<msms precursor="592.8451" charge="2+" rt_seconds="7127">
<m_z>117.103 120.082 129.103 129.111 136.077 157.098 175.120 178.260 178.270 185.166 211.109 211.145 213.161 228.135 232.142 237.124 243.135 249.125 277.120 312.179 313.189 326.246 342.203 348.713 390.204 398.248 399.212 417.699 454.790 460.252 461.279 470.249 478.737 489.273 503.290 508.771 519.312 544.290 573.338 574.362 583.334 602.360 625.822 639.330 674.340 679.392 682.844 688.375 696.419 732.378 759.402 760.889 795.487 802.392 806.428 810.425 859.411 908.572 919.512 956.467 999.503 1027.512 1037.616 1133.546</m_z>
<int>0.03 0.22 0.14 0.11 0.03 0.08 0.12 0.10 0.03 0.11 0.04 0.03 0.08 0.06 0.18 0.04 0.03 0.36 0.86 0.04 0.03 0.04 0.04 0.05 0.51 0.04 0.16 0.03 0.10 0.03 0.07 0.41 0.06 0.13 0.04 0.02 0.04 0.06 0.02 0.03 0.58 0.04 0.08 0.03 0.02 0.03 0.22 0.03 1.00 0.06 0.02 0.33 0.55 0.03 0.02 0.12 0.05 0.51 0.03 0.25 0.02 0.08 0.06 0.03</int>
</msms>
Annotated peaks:
* 175.120 = y1
* 312.179 = y2
* 399.212 = y3
* 470.249 = y4
* 583.334 = y5
* 696.419 = y6
* 348.713 = y6++
* 795.487 = y7
* 398.248 = y7++
* 908.572 = y8
* 454.790 = y8++
* 1037.616 = y9
* 519.312 = y9++
* 277.120 = b2
* 390.204 = b3
* 489.273 = b4
* 602.360 = b5
* 679.392 = y6-NH3
* 249.125 = a2
* 461.279 = a4
* 574.362 = a5
* 185.166 = internal LV-CO
* 213.161 = internal LV
* 243.135 = internal EL
* 326.246 = internal LVL
* 342.203 = internal ELV
* 120.082 = imm F
Sequence: FELVLLASHR
Confidence: confident
Alternative assignments: none found
Chemical formula: C55H89N15O14
Monoisotopic mass: 1183.6713 Da
Precursor mass error: +3.6 ppm
Taxon: Rhizobium etli
Observed mass: 1183.676 Da
Residues whose order the peaks leave open: none

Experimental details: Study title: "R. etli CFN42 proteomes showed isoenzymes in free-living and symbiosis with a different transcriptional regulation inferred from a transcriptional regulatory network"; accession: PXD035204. Organism of origin: Rhizobium etli CFN 42. Conditions of this sample: strain: CFN42; material: bacteroids from root nodules; setting: symbiosis with Phaseolus vulgaris; time: 18 days post-inoculation. The proteins were cleaved with trypsin. Instrument used: LTQ. Fragmentation used: HCD.